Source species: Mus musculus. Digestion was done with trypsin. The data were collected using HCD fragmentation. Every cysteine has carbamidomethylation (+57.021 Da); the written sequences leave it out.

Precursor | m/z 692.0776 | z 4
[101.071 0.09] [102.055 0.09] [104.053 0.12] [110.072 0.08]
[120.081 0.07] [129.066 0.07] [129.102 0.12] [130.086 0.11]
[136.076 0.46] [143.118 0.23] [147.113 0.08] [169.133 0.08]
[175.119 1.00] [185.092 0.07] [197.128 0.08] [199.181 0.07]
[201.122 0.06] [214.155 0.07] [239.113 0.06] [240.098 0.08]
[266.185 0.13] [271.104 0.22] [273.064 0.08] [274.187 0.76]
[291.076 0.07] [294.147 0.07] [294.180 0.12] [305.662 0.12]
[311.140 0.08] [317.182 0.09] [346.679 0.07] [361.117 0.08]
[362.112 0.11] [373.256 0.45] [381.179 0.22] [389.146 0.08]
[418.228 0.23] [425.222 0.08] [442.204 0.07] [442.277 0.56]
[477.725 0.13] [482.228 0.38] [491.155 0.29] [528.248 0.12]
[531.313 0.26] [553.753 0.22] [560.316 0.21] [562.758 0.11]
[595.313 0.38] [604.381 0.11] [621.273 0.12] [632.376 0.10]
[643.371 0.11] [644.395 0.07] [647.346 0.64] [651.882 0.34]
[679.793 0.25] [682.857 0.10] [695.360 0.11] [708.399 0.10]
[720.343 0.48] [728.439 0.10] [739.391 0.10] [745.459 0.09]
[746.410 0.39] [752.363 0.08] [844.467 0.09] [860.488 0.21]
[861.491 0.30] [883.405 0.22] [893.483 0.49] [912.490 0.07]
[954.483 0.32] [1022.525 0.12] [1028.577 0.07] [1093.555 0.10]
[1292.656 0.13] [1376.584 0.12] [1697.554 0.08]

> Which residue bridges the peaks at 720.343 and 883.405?
The observed gap, 163.062, agrees with the residue mass of tyrosine (Y), 163.063.

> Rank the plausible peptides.
THSHSAVYATSM(ox)SPPVMEQIITSM(ox)K
Match confidence: secure, 98%

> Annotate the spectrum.
720.343: b7+, 136.076: immonium Y, 595.313: y5+, 482.228: y4+, 531.313: y5-CH4SO+, 679.793: b13-H2O++, 418.228: y4-CH4SO+, 381.179: y3+, 883.405: b8+, 477.725: b9++, 1292.656: y11+, 1376.584: b13+, 294.180: internal-PPV, 621.273: b6+, 104.053: immonium M, 528.248: b10++, 129.102: y1-H2O+, 695.360: y12++, 562.758: b11-H2O++, 130.086: y1-NH3+, 708.399: y6+, 102.055: immonium E, 101.071: immonium Q, 317.182: y3-CH4SO+, 389.146: internal-MEQ, 147.113: y1+, 425.222: internal-PPVM, 311.140: b6++, 110.072: immonium H, 644.395: y6-CH4SO+, 294.147: y2+, 442.204: b8++, 239.113: b2+

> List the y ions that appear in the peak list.
y1, y2, y3, y4, y5, y6, y11 and y12.

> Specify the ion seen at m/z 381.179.
mz=381.179; ion=y3+; description=the last 3 residues (SMK), charge 1+

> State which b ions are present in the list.
b2, b6, b7, b8, b9, b10 and b13.